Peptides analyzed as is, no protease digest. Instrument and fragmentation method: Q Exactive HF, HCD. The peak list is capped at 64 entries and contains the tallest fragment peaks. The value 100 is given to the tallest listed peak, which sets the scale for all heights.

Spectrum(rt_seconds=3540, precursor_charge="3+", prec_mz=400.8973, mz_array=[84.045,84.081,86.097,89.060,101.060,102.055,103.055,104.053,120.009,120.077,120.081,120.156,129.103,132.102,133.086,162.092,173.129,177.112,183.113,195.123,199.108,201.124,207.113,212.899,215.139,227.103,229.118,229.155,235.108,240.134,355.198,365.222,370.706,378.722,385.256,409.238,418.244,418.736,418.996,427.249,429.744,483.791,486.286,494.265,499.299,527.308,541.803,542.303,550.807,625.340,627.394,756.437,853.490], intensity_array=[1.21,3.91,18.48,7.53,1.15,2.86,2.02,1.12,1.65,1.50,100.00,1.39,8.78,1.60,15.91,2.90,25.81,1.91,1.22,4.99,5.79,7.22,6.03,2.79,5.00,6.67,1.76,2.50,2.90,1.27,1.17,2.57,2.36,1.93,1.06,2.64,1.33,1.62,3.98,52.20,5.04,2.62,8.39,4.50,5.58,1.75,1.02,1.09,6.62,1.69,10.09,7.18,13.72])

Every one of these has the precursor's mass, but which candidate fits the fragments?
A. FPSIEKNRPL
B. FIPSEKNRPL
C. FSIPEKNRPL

C; FSIPEKNRPL. Looking at matched b and y ions, we get 8 for A, 8 for B and 12 for C.

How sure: secure
Fragment ions:
* 84.045 = imm. E-H2O
* 84.081 = imm. K-NH3
* 86.097 = imm. L/I
* 102.055 = imm. E
* 120.081 = imm. F
* 132.102 = y1
* 173.129 = internal-SI-CO
* 183.113 = internal-SI-H2O
* 199.108 = internal-PE-CO
* 201.124 = internal-SI
* 207.113 = a2
* 227.103 = internal-PE
* 229.155 = y2
* 235.108 = b2
* 355.198 = internal-PEK
* 378.722 = y6²⁺
* 385.256 = y3
* 418.244 = y7-H2O²⁺
* 418.736 = y7-NH3²⁺
* 427.249 = y7²⁺
* 483.791 = y8²⁺
* 499.299 = y4
* 527.308 = y9²⁺
* 625.340 = internal-PEKNR
* 627.394 = y5
* 756.437 = y6
* 853.490 = y7